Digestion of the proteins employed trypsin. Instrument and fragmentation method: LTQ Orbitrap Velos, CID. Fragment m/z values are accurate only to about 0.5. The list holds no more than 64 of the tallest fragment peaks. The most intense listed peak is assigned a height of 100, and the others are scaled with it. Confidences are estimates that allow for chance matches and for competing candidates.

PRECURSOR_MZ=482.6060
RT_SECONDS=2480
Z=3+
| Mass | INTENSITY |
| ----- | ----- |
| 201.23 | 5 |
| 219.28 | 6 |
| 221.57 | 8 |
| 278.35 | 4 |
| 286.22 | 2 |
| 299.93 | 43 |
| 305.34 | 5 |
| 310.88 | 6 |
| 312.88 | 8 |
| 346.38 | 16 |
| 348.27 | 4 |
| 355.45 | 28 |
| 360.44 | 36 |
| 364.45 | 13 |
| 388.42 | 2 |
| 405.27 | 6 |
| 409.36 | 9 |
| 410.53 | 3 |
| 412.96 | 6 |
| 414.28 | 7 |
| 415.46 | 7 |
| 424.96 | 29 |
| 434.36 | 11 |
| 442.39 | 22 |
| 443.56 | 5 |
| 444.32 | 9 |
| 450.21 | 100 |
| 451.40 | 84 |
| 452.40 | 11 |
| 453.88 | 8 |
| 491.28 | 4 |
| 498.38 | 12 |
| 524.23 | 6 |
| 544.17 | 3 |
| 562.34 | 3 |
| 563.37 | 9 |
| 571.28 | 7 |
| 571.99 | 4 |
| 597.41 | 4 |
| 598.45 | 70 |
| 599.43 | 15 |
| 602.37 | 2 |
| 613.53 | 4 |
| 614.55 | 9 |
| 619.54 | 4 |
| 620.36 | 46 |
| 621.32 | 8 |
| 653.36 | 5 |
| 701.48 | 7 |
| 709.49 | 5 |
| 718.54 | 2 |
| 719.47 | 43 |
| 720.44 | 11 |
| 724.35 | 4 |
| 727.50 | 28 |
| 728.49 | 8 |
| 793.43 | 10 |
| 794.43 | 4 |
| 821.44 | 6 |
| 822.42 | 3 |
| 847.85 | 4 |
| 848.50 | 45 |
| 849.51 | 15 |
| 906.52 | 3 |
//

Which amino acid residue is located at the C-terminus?
Lysine, written K.

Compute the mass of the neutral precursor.
Neutral mass: 1444.796 Da; formula: (m/z − 1.00728) × 3.

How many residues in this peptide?
7 residues in total.

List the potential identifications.
[iTRAQ8plex]-EEGVEFK[iTRAQ8plex]
Probability: 99%
Runners-up: nothing close

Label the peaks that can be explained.
451.40 [y1+], 598.45 [y2+], 620.36 [b3+], 848.50 [b5+], 299.93 [y2++], 719.47 [b4+], 360.44 [b4++], 424.96 [b5++], 727.50 [y3+], 442.39 [y5++], 599.43 [y2+ M+1], 849.51 [b5+ M+1], 364.45 [y3++], 452.40 [y1+ M+1], 720.44 [b4+ M+1], 434.36 [b1+], 563.37 [b2+], 728.49 [y3+ M+1], 621.32 [b3+ M+1], 701.48 [b4-H2O+], 709.49 [y3-H2O+], 602.37 [b3-H2O+]

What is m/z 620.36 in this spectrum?
m/z 620.36 = b3+; the first 3 residues (EEG), charge 1+.